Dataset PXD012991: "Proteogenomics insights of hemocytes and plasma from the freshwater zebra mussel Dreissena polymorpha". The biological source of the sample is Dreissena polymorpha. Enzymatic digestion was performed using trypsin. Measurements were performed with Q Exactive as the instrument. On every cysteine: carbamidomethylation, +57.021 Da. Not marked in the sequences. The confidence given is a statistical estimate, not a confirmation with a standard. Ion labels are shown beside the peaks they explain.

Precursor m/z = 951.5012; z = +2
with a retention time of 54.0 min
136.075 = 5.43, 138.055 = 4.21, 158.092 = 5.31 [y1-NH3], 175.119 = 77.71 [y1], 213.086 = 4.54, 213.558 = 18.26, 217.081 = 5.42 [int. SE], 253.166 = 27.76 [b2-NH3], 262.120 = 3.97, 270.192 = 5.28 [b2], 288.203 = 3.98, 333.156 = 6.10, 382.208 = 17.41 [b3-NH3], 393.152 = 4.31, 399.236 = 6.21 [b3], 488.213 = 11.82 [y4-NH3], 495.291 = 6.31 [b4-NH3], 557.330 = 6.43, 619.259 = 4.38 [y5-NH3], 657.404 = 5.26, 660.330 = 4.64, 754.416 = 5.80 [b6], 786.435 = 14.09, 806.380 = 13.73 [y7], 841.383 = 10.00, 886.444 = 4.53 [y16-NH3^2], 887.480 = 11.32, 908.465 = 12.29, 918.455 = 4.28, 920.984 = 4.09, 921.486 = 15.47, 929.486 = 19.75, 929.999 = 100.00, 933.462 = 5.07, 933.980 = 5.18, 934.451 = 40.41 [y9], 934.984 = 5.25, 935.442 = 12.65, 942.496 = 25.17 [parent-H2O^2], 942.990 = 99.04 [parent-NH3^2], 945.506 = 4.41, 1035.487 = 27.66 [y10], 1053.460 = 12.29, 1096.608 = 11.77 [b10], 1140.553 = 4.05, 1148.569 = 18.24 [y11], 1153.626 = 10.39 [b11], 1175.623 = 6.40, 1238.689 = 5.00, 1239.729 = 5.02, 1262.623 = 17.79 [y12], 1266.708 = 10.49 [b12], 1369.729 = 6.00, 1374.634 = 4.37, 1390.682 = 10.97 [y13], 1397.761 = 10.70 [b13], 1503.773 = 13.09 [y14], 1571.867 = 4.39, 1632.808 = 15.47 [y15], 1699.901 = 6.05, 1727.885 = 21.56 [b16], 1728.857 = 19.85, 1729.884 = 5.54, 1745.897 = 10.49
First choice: LRELQNLTGAGIMNSER (firm, 99%)
Formula: C78H136N26O27S | Calculated monoisotopic mass: 1900.9789 Da | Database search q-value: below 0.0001 | Protein match: Vinculin (DPMN_012852, A0A9D4N7T8) | Residues: 340-356 | Protein's organism: Dreissena polymorpha | Measured neutral mass: 1900.988 Da